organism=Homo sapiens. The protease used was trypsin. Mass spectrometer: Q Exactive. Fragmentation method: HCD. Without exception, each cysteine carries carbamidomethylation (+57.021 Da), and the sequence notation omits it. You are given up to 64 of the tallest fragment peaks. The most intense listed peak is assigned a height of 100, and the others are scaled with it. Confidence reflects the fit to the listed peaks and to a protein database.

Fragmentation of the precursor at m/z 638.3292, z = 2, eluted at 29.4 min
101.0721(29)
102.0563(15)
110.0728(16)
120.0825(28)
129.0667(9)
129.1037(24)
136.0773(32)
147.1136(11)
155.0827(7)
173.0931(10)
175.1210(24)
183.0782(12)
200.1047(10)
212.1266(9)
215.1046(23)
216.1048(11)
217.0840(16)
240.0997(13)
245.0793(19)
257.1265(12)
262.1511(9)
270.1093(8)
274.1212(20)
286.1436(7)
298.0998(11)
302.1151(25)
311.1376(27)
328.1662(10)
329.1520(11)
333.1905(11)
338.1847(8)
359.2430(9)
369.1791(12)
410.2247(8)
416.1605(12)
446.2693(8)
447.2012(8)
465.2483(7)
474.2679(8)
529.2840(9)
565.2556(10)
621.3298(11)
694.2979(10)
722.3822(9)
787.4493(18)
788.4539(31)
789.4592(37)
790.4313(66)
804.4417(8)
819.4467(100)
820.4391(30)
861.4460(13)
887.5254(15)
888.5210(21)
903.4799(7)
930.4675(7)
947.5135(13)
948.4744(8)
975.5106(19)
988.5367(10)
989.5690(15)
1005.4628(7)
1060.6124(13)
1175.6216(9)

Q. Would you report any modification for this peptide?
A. Negative.

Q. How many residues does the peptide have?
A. 11 amino acid residues.

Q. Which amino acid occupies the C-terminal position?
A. The residue is arginine (R).

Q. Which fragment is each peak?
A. 819.4467 y7, 101.0721 imm(Q), 120.0825 imm(F), 311.1376 b3-H2O, 175.1210 y1, 102.0563 a1, 947.5135 y8, 183.0782 b2-H2O, 329.1520 b3, 621.3298 y5, 328.1662 internal AQQ, 173.0931 a2, 722.3822 y6, 529.2840 y9-H2O^2, 359.2430 y3, 410.2247 y7^2, 474.2679 y4, 930.4675 y8-NH3, 465.2483 y8-H2O^2

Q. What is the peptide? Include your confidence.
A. EAQQPTFDALR
Certainty: near certain

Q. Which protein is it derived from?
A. Plectin (PLEC, Q15149), residues 1277 to 1287.

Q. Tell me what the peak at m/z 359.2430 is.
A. m/z 359.2430 represents y3, namely the last 3 residues (ALR), charge 1+.

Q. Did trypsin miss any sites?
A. The peptide contains none.